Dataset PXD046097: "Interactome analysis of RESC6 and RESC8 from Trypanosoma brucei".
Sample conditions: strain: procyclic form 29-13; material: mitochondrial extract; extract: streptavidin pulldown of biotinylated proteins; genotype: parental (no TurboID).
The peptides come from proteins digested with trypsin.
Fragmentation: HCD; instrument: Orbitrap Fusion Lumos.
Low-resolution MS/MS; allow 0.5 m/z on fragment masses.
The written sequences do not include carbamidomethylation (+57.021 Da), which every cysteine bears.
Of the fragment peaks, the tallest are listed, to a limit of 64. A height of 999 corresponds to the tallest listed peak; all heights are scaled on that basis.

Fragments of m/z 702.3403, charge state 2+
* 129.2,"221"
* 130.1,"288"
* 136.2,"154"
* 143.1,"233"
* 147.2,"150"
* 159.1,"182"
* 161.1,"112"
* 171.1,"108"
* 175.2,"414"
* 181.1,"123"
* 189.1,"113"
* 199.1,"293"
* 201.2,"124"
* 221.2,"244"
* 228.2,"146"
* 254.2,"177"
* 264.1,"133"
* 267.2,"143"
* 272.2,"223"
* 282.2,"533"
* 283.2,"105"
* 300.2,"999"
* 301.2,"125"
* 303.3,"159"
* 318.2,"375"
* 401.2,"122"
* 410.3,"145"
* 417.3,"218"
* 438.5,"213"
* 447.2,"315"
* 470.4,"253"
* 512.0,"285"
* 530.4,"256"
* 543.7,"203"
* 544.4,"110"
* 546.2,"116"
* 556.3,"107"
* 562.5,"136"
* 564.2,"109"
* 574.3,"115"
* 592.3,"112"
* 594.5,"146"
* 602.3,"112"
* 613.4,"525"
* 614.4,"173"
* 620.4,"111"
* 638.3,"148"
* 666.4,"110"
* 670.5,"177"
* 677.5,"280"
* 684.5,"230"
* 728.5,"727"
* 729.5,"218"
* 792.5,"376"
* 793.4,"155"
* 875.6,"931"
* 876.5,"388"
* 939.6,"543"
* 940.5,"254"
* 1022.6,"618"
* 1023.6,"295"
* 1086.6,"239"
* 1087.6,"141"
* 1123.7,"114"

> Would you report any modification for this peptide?
Yes, list acetylation on the N-terminus and oxidation on M7.

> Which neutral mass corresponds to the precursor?
In daltons, 1402.666, from (m/z − 1.00728) × 2.

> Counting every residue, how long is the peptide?
The peptide is 11 residues long.

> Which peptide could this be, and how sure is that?
1) [+42.0106]-SSTFFDM[+15.9949]LNKR (confident, 99%)

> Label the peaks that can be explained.
300.2 = b3-18; 939.6 = y7; 175.2 = y1; 792.5 = y6; 318.2 = b3; 447.2 = b4-18; 199.1 = b2-18; 130.1 = b1; 677.5 = y5; 530.4 = y4; 940.5 = y7 iso1; 470.4 = y7^2; 1086.6 = y8; 417.3 = y3; 303.3 = y2; 793.4 = y6 iso1; 594.5 = y9^2 or b5-18; 1087.6 = y8 iso1; 189.1 = a2